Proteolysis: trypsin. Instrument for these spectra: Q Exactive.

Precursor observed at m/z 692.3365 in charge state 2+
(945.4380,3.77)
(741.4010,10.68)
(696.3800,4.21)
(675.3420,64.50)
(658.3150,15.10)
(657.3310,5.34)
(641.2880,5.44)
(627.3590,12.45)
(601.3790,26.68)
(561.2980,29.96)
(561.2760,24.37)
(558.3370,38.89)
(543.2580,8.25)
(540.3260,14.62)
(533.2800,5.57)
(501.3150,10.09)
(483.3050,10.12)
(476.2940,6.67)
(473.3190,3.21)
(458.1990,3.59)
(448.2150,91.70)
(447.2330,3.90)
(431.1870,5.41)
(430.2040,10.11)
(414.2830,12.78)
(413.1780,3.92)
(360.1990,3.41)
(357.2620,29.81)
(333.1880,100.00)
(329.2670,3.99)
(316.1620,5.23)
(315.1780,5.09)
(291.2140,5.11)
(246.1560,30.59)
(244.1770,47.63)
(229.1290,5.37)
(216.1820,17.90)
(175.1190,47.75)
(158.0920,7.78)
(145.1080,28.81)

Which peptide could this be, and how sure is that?
[+144.1021]-VIGSGC[+47.9847]NLDSAR (prob. 90%)

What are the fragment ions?
y3 (333.1880); y4 (448.2150); y6 (675.3420); y1 (175.1190); b1 (244.1770); b5 (558.3370); y2 (246.1560); y5 (561.2980); b2 (357.2620); tag ion (145.1080); a1 (216.1820); y6-NH3 (658.3150); b5-H2O (540.3260); b3 (414.2830); b4-H2O (483.3050); y4-H2O (430.2040); b4 (501.3150); y1-NH3 (158.0920); y4-NH3 (431.1870); y2-NH3 (229.1290); y6-H2O (657.3310); y3-NH3 (316.1620); y3-H2O (315.1780); a2 (329.2670); a4 (473.3190)

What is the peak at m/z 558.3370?
m/z: 558.3370 | Ion: b5 | Description: the first 5 residues (VIGSG), charge 1+